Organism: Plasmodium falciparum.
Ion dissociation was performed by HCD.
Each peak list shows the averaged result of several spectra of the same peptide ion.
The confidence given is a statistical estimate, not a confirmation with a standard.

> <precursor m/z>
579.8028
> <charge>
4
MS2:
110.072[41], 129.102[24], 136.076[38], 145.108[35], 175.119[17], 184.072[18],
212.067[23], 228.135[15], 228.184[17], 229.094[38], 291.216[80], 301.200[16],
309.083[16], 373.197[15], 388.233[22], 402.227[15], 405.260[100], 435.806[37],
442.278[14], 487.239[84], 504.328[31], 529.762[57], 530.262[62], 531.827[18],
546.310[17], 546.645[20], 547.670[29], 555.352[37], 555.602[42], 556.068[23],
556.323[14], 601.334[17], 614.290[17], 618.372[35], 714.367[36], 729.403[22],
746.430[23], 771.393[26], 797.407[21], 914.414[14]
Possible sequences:
1. [iTRAQ4plex]-NNNINTLNNNNSVQNVNK[iTRAQ4plex]: 0.90
Modified residues: an iTRAQ 4-plex tag on the N-terminus and an iTRAQ 4-plex tag on K18; Intensity explained: 41%; Cleavages seen: 8 of 17
Labelled peaks:
145.11 cleaved tag
291.22 y1
373.20 b2
388.23 y2-NH3
405.26 y2
487.24 b3
504.33 y3
618.37 y4
714.37 b5
729.40 y5-NH3
746.43 y5
797.41 b6-H2O